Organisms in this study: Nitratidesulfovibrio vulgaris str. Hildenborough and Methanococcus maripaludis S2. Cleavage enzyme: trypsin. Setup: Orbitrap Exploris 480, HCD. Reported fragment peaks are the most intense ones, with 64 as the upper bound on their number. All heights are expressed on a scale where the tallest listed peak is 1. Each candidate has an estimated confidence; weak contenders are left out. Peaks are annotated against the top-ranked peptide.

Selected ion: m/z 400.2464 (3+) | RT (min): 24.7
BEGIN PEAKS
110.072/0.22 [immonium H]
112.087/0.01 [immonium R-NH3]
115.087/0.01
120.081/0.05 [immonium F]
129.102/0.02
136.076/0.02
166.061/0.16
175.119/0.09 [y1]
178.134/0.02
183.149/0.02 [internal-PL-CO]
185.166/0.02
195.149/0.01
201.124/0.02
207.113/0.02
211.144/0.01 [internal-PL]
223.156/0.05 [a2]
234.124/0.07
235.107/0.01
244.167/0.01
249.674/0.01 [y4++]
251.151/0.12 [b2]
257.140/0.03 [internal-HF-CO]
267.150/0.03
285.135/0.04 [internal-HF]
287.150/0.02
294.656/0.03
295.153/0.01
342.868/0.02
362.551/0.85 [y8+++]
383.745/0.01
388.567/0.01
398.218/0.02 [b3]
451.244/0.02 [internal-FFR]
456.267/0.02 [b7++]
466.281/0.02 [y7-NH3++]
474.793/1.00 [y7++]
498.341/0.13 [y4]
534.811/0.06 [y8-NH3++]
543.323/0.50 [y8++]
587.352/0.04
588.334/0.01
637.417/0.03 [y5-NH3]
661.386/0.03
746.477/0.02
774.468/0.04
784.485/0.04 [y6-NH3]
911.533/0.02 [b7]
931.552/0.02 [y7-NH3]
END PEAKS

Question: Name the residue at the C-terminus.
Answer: Arginine, symbol R.

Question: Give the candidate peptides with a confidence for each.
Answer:
  IHFFRPLIR, very strong, 99%